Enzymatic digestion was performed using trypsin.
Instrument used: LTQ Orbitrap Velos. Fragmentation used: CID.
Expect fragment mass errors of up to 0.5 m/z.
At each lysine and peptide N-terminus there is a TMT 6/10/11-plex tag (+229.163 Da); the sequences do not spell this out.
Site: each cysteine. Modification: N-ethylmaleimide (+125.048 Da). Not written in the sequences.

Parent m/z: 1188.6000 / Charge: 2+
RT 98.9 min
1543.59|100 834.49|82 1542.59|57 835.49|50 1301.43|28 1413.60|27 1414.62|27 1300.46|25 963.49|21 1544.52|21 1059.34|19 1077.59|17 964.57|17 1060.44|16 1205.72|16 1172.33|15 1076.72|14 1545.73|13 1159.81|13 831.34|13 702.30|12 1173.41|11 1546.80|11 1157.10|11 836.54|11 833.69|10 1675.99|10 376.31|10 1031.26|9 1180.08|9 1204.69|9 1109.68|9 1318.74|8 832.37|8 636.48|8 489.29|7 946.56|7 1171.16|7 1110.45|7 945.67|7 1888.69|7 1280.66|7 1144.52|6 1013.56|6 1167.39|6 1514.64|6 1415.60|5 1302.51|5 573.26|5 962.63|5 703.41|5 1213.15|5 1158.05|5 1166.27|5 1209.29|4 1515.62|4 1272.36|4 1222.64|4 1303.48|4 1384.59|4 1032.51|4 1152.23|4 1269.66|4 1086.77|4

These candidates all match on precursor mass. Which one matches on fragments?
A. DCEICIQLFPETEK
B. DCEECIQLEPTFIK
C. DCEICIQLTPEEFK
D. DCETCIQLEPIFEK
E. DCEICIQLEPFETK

B, namely DCEECIQLEPTFIK. b and y ions that find a matching peak: 5 for A, 16 for B, 3 for C, 7 for D and 3 for E.

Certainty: 0.99
Peaks accounted for:
  376.31 y(1)
  489.29 y(2)
  573.26 b(2)
  636.48 y(3)
  702.30 b(3)
  703.41 b(3) isotope
  831.34 b(4)
  832.37 b(4) isotope
  834.49 y(5)
  835.49 y(5) isotope
  946.56 y(6)-NH3
  963.49 y(6)
  964.57 y(6) isotope
  1031.26 a(5)
  1059.34 b(5)
  1060.44 b(5) isotope
  1076.72 y(7)
  1144.52 a(6)
  1172.33 b(6)
  1173.41 b(6) isotope
  1204.69 y(8)
  1300.46 b(7)
  1413.60 b(8)
  1414.62 b(8) isotope
  1514.64 a(9)
  1542.59 b(9)